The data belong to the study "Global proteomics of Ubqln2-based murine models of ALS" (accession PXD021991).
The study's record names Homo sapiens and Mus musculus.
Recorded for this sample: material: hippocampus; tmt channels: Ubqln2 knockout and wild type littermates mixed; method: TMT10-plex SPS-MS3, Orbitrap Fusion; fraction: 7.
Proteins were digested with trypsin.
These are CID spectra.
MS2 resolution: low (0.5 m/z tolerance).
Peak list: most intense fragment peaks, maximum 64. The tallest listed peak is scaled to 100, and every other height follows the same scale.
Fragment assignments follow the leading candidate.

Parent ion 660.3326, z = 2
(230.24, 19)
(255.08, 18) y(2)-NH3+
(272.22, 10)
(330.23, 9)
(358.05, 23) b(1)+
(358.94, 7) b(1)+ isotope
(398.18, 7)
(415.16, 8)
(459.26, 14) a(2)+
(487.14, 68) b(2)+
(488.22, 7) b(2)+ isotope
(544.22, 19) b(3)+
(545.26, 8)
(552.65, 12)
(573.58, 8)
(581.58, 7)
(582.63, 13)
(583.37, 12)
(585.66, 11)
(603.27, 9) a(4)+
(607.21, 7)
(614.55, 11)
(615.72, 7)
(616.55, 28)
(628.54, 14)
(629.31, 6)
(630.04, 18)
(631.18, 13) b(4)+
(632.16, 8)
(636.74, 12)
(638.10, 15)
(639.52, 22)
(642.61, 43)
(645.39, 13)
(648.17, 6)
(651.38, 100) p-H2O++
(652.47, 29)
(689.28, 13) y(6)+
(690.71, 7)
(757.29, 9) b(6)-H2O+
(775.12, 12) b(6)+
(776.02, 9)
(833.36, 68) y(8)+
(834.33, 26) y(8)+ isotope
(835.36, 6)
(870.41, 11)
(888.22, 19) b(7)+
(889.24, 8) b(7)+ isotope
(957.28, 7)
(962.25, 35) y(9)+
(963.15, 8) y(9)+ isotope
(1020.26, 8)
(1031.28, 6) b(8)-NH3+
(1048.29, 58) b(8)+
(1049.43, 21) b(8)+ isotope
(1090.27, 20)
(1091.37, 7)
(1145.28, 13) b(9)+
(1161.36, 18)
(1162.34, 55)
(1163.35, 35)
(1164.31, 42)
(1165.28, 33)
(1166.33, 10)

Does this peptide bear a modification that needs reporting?
Yes, this peptide carries a TMT 6/10/11-plex tag on the N-terminus and carbamidomethylation on C8.

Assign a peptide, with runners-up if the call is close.
1. (tmt)-QEGSGSLC(cam)PR [secure]